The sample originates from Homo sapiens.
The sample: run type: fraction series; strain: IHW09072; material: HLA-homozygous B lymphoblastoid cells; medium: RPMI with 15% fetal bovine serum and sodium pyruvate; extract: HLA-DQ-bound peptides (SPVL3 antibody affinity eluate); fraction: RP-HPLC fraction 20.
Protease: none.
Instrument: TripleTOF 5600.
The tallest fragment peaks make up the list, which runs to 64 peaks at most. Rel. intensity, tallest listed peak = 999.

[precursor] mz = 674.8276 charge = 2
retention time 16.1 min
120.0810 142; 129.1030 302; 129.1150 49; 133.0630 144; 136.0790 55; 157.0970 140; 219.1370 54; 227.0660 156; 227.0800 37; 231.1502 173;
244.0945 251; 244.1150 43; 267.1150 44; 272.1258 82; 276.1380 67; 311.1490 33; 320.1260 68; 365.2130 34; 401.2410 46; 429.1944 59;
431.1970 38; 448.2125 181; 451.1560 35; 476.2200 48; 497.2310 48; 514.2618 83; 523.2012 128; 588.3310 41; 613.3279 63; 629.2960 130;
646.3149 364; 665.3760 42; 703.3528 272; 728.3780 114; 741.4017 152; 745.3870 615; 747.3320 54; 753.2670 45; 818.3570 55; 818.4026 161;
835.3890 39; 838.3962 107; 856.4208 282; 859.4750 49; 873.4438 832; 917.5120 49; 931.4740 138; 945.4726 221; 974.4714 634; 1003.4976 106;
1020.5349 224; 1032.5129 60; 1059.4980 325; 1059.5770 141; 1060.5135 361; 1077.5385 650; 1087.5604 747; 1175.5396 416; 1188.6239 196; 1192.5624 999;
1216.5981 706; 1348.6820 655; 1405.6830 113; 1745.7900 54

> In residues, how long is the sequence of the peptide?
A total of 12 residues.

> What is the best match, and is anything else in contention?
GVDGFQVRDIEN
Probability: 99%

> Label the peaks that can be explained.
1192.5624  y10
873.4438  y7
1087.5604  b10
1216.5981  b11
1077.5385  y9
974.4714  b9
745.3870  y6
1175.5396  y10-NH3
646.3149  y5
1060.5135  y9-NH3
129.1030  a2
856.4208  y7-NH3
703.3528  b7
244.0945  y2-H2O
1020.5349  y8
133.0630  y1
120.0810  imm(F)
1059.5770  a10
157.0970  b2
629.2960  y5-NH3
728.3780  y6-NH3
1003.4976  y8-NH3
514.2618  internal-RDIE
272.1258  b3
320.1260  internal-DGF
276.1380  internal-FQ
129.1150  imm(R)
476.2200  b5

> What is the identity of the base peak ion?
For m/z 1192.5624, the assignment is y10: the last 10 residues (DGFQVRDIEN), charge 1+.

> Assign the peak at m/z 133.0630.
Identity of m/z 133.0630: y1 - the last residue (N), charge 1+.

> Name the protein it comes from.
Amino acid transporter heavy chain SLC3A2 (SLC3A2, P08195), residues 341 to 352.

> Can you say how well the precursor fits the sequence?
The mass error is -0.9 ppm, as the calculated m/z is 674.8282.